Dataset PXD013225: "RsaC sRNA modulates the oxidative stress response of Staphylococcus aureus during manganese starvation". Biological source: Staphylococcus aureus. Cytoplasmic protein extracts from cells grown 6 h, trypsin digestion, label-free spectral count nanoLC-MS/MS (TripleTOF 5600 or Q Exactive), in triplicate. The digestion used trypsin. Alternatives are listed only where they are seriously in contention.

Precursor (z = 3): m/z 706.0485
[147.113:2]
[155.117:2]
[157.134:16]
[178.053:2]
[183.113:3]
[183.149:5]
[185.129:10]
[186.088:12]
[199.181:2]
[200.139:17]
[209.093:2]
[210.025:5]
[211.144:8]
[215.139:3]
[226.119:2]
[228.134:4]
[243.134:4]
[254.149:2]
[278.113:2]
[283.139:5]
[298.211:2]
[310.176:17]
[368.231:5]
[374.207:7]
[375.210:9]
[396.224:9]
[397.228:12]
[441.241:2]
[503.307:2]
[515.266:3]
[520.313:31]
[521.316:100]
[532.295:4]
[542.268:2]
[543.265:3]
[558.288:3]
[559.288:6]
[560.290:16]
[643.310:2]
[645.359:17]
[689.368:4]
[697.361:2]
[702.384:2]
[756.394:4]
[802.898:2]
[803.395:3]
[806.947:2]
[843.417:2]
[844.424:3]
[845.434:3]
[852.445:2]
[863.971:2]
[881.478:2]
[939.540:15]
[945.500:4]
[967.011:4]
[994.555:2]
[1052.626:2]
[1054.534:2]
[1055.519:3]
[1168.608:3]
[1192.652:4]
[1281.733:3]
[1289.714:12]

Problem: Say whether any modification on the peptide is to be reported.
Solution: No, there is none to report.

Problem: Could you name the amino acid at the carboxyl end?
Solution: K, that is, lysine.

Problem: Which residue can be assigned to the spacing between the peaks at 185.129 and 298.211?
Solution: The observed gap, 113.082, agrees with the residue mass of leucine or isoleucine (L/I), 113.084.

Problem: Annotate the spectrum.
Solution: {"147.113": "y1 +K", "310.176": "y2 +Y", "881.478": "y7", "441.241": "y7 2+", "994.555": "y8 +L", "1192.652": "y10 +PT", "1289.714": "y11 +P", "645.359": "y11 2+", "702.384": "y12 2+ +N", "845.434": "y15 2+ +GQT", "185.129": "b2 +AI", "298.211": "b3 +L", "375.210": "y6-H2O 2+", "157.134": "a2"}

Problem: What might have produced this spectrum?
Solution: AILEGQTNPPTLNSEIKYK
Chance of being right: 0.99

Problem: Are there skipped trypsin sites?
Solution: Missed cleavage count: 1; located after K17.

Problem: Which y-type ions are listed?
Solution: y1, y2, y7, y8, y10, y11, y12 and y15.

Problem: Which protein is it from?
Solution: Uncharacterized protein (GAY51_10915, A0A6A9H2B2), residues 53 to 71 (other genes whose proteins hold it: 5).